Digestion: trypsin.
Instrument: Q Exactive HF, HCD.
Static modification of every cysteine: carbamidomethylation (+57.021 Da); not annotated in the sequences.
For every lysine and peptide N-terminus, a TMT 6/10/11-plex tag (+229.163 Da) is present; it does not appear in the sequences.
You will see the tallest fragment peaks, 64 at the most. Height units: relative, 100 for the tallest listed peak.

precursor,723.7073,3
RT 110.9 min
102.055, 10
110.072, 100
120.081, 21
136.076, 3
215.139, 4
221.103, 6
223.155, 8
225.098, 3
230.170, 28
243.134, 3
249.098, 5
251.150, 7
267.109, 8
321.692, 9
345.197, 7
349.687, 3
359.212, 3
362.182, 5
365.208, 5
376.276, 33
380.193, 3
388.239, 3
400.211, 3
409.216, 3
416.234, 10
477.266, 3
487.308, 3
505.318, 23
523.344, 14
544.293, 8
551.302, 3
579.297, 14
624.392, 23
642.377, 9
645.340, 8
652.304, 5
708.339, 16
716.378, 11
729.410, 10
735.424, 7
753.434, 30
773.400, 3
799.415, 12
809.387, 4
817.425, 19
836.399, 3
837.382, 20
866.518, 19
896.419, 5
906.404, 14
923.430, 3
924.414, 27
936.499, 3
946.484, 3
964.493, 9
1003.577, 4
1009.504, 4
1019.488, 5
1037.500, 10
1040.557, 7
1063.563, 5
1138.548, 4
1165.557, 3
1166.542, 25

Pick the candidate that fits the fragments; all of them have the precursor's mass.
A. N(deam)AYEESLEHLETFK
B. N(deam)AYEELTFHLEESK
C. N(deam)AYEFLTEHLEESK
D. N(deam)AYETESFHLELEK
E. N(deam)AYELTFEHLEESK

Best fit: A
Tally of matched b and y ions: 15 for A, 6 for B, 5 for C, 7 for D and 5 for E.

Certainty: 0.99
Identified fragments:
102.055	imm E
110.072	imm H
120.081	imm F
136.076	imm Y
215.139	LE-CO internal
223.155	HL-CO internal
230.170	intact tag
243.134	LE internal
249.098	EH-H2O internal
251.150	HL internal
267.109	EH internal
345.197	b1
362.182	LEH-H2O internal
376.276	y1
380.193	LEH internal
388.239	a2
416.234	b2
523.344	y2
551.302	a3
579.297	b3
624.392	y3
652.304	b9^2+
708.339	b4
735.424	y4-H2O
753.434	y4
809.387	a5
837.382	b5
866.518	y5
896.419	a6
906.404	b6-H2O
924.414	b6
1003.577	y6
1009.504	a7
1019.488	b7-H2O
1037.500	b7
1138.548	a8
1166.542	b8